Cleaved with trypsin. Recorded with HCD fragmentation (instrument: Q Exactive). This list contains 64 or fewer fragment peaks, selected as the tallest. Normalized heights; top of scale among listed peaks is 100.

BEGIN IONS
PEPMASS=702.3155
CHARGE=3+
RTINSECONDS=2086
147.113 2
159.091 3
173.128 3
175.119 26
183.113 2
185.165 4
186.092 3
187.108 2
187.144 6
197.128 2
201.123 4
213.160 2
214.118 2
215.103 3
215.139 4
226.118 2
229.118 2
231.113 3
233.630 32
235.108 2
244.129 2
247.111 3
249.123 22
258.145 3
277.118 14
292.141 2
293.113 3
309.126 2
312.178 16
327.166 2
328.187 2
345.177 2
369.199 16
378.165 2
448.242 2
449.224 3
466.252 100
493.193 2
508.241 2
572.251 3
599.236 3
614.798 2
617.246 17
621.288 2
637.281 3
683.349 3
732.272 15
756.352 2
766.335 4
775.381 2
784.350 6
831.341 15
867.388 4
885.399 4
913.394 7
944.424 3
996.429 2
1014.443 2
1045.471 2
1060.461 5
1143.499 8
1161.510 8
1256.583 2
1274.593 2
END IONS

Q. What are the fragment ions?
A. 175.119 [y1], 185.165 [int. IV-CO], 187.108 [int. VD-CO], 187.144 [int. TI-CO], 197.128 [int. TI-H2O], 213.160 [int. IV], 215.103 [int. VD], 215.139 [int. TI], 233.630 [y4(2+)], 244.129 [int. DK], 249.123 [a2], 277.118 [b2], 292.141 [int. PGH], 293.113 [int. YE], 309.126 [y5(2+)], 312.178 [y2], 327.166 [int. TDK-H2O], 328.187 [int. IVD], 345.177 [int. TDK], 369.199 [y3], 378.165 [b3], 448.242 [y4-H2O], 449.224 [y4-NH3], 466.252 [y4], 493.193 [b4], 508.241 [int. TDKY], 572.251 [b9-H2O(2+)], 617.246 [y5], 621.288 [b5], 732.272 [y6], 756.352 [a6], 766.335 [b6-H2O], 784.350 [b6], 831.341 [y7], 885.399 [a7], 913.394 [b7], 944.424 [y8], 1045.471 [y9], 1060.461 [b8], 1143.499 [b9-H2O], 1161.510 [b9], 1256.583 [b10-H2O], 1274.593 [b10]

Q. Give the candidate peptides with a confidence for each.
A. FETDKYEFTIVDC(triox)PGHR (prob. 90%)

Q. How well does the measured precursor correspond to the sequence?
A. Computed m/z 702.3142, giving +1.9 ppm error.

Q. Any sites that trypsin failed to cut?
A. 1 in total, after K5.

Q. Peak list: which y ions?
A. y1, y2, y3, y4, y5, y6, y7, y8 and y9.

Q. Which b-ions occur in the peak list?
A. b2, b3, b4, b5, b6, b7, b8, b9 and b10.